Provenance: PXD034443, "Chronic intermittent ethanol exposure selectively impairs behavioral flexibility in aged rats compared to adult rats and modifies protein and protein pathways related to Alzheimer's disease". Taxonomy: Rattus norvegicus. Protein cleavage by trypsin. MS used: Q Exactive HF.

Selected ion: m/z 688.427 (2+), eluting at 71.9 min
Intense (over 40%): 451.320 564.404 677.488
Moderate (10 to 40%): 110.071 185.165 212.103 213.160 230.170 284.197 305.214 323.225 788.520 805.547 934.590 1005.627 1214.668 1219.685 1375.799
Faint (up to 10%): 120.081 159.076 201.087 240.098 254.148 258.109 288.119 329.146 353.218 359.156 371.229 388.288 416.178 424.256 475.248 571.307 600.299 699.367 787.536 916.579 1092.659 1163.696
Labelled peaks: 451.32 = y1, 564.40 = y2, 677.49 = y3, 805.55 = y4, 934.59 = y5, 1005.63 = y6, 1092.66 = y7, 1163.70 = y8, 213.16 = b2, 284.20 = b3, 371.23 = b4, 571.31 = b6, 699.37 = b7, 787.54 = y4-H2O, 788.52 = y4-NH3, 916.58 = y5-H2O, 353.22 = b4-H2O, 424.26 = b5-H2O, 185.17 = a2, 159.08 = AS internal, 201.09 = AE internal, 240.10 = EQ-H2O internal, 258.11 = EQ internal, 288.12 = SAE internal, 329.15 = AEQ internal, 359.16 = ASAE internal, 416.18 = SAEQ internal, 305.21 = tag ion
Assignment: LVASAEQLLK[TMTpro] [99%]
Chemical formula: C56[13C]7H111N13[15N]2O18
Matched intensity: 79%
Cleavages seen: 8 of 9
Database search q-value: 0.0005
Observed mass: 1374.839 Da